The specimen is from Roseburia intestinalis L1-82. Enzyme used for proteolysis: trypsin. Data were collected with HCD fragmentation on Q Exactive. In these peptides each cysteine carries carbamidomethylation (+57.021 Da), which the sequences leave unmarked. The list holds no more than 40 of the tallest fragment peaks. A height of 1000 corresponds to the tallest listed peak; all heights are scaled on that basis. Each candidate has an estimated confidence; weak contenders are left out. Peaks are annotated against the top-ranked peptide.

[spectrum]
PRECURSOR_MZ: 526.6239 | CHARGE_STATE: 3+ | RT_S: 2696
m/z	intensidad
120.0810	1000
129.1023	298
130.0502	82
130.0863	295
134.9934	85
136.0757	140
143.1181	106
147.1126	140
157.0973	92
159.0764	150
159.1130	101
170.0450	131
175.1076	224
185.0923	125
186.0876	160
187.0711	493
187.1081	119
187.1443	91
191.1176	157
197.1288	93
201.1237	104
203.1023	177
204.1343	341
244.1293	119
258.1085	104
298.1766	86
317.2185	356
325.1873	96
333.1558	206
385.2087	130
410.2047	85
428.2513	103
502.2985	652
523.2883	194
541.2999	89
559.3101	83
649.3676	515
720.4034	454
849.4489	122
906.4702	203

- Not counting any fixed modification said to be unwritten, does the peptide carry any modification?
  None.

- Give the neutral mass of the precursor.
  1576.850 Da, i.e. (m/z − 1.00728) × 3.

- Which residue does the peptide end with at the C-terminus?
  It is lysine (K).

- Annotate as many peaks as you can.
  120.0810 immonium F, 129.1023 y1-18, 130.0863 y1-17, 147.1126 y1, 157.0973 internal-VG, 159.0764 internal-GE-28, 159.1130 y3(2+), 175.1076 a2, 185.0923 b2-18, 186.0876 internal-GQ, 187.0711 internal-GE, 187.1081 y2-17, 201.1237 internal-IS, 203.1023 b2, 204.1343 y2, 244.1293 internal-SVG, 258.1085 internal-GEA, 298.1766 b3-18, 317.2185 y3, 325.1873 y6(2+), 333.1558 internal-FGQ, 385.2087 b4-18, 428.2513 y4-17, 502.2985 y5, 541.2999 b6-18, 559.3101 b6, 649.3676 y6, 720.4034 y7, 849.4489 y8, 906.4702 y9

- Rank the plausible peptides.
  * TTISVGLGEAFGQLGK, probability 99%